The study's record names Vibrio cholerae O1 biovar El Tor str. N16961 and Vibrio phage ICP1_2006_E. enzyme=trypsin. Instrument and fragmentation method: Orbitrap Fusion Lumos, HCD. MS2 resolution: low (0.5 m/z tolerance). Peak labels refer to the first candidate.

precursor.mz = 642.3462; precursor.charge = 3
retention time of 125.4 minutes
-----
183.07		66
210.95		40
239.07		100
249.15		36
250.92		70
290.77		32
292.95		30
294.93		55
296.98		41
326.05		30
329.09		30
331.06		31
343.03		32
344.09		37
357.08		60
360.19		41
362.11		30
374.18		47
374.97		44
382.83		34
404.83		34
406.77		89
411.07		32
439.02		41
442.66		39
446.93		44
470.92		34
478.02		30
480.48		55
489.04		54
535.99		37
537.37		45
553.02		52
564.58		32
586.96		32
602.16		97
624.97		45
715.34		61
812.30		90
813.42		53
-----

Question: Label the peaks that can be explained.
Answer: {"b3": 362.11, "y3": 374.18, "y8^2+": 480.48, "y4": 489.04, "y5": 602.16, "y6": 715.34, "y7": 812.30, "y7 isotope": 813.42}

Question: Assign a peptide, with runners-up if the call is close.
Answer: FTLM[Oxidation]VDSGVFPLLDNIK
Probability: 0.99

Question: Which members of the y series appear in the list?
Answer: y3, y4, y5, y6, y7 and y8.

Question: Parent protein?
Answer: Uncharacterized protein ORF78 (ORF78, F1D1A0, Vibrio phage), residues 91 to 107.

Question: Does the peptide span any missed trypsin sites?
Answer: It has none.